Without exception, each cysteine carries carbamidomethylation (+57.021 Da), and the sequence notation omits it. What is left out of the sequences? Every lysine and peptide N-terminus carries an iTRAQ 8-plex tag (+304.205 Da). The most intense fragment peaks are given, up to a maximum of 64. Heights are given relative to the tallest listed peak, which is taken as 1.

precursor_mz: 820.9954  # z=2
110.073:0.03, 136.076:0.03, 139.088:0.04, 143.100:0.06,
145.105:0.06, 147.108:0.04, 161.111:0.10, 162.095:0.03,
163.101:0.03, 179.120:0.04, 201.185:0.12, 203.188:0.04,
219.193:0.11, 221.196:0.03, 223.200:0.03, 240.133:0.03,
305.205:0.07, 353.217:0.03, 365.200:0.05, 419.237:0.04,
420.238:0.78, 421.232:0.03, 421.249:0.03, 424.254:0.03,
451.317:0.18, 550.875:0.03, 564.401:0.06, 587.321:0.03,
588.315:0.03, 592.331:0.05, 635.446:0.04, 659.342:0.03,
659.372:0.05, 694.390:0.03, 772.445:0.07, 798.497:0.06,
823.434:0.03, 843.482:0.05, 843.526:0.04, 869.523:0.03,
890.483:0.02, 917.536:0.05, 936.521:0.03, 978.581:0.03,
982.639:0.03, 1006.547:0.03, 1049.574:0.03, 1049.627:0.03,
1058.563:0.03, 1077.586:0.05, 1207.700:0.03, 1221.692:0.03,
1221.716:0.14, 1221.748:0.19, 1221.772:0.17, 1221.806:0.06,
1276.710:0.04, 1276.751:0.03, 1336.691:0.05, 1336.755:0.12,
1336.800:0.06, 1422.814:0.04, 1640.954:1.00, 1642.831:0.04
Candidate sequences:
1) DPAALAYAIK (confidence 0.99)
Mass error: +0.2 ppm
Intensity explained: 35%
Bonds covered: 7 of 9
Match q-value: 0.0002
Source protein: 3-dehydroquinate synthase, chloroplastic (Ahy_Scaffold1g107126, A0A444WUN5)
Location: 289-298
Neutral mass: 1639.976 Da
Peak labels:
- b1, 420.238
- y9, 1221.748
- y1, 451.317
- b5, 772.445
- y4, 798.497
- y2, 564.401
- b6, 843.482
- b8, 1077.586
- b4, 659.372
- y3, 635.446
- y6, 982.639
- b7, 1006.547
- int(PAALA), 424.254
- imm Y, 136.076
- int(PAA), 240.133
- y5, 869.523
- int(PAAL), 353.217
- int(PAALAY), 587.321

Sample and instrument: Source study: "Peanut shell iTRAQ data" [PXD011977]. organism=Arachis hypogaea. Sample conditions: run type: fraction series; material: shell; extract: high-pH reversed-phase peptide fraction; itraq channels: mixed treatment conditions. The protease used was trypsin. Which instrument? TripleTOF 5600.